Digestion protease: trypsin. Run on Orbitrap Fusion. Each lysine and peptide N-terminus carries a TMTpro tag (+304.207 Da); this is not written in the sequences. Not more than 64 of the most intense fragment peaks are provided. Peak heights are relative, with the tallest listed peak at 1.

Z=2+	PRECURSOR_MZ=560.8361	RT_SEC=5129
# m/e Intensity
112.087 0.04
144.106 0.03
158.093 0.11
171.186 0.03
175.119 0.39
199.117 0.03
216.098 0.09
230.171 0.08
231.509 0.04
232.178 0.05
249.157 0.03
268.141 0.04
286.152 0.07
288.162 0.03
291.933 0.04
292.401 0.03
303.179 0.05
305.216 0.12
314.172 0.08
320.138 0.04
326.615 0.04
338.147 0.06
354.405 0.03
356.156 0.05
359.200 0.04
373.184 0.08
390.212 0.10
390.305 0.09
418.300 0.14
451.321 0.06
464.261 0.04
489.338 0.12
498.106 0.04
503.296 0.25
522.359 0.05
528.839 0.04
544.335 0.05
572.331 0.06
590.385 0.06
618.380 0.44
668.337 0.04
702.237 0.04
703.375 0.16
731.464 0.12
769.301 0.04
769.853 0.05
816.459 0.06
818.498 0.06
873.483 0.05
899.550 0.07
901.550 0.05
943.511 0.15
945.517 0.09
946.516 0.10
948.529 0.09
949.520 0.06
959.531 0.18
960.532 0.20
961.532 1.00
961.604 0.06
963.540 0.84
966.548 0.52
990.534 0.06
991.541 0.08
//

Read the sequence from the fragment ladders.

With m/z 560.8361 and charge 2+, the precursor has a neutral mass of 1119.658 Da.

y series, reading in from the C-terminus, initial value water plus a proton (19.018):
y1 175.119: +156.101 = R
y2 303.179: +128.060 = Q
y3 390.212: +87.033 = S
y4 503.296: +113.084 = L/I
y6 703.375: +200.079 = a gap (could be A + E, or C + P, in either order)
Delta mass, final y ion to intact peptide (MH+): 417.29 = L/I with the terminal +304.21

b ions: N-terminus first, starting mass one proton (1.007):
b1 418.300: +417.293 = L/I with the terminal +304.21
b2 489.338: +71.038 = A
b3 618.380: +129.042 = E
b4 731.464: +113.084 = L/I
b5 818.498: +87.034 = S
Last b -> MH+ - H2O (whole peptide): 284.16 = a gap (could be Q + R, in either order)

The matched peptide is LAELSQR, calculated mass 1119.657 Da. Telling L from I takes more than these masses.

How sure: 0.98
Peak annotations: b3 (618.380), y1 (175.119), y4 (503.296), y6 (703.375), b1 (418.300), intact tag (305.216), b2 (489.338), b4 (731.464), y1-NH3 (158.093), y3 (390.212), a1 (390.305), y3-NH3 (373.184), AEL internal (314.172), y2-NH3 (286.152), b5 (818.498), a3 (590.385), y2 (303.179), immonium R-NH3 (112.087)